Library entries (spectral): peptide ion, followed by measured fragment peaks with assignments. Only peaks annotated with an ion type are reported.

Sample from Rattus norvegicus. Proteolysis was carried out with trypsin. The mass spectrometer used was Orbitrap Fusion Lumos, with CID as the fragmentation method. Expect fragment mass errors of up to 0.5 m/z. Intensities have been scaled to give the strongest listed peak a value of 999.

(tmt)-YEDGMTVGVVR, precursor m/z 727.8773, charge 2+
494.22 65 a2
504.25 78 b2-H2O
522.33 134 b2
637.28 849 b3
718.79 345 prec-H2O 2+
818.41 999 y8
825.35 67 b5
926.45 89 b6
933.49 247 y9
1025.56 77 b7
1062.54 179 y10
1082.53 187 b8
1181.62 140 b9
1280.67 147 b10
Reliability: 99%